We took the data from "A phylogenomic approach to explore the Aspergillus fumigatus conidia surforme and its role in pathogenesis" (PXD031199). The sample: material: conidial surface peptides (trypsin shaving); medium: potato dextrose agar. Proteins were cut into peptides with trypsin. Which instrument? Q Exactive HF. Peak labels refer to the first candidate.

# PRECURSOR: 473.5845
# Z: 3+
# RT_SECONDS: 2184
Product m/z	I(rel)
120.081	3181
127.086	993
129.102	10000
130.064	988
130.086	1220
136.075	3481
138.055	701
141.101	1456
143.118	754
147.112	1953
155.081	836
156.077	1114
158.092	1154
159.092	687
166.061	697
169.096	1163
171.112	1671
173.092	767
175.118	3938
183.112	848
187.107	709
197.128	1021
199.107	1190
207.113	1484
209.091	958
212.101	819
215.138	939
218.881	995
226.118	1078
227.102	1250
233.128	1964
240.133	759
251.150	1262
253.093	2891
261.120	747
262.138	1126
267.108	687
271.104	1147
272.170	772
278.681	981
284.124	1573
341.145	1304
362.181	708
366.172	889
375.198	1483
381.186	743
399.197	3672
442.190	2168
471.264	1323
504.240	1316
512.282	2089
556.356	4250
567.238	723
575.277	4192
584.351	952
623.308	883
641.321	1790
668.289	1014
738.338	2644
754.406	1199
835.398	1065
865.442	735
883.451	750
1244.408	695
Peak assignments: 136.075 imm Y; 158.092 y(1)-NH3; 175.118 y(1); 375.198 y(3); 471.264 b(4); 504.240 y(4); 556.356 a(5); 575.277 y(5); 584.351 b(5); 623.308 y(11)-NH3(2+); 738.338 y(6); 835.398 y(7)
Top candidate: RKEGIPYAEAER (99%)
PTMs: none; Chemical formula: C61H99N19O20; Calculated monoisotopic mass: 1417.7314 Da; Precursor error: +0.2 ppm; Backbone bonds with an ion: 7 of 11; Precursor neutral mass: 1417.732 Da; Residues whose order the peaks leave open: R1-G4, A10-E11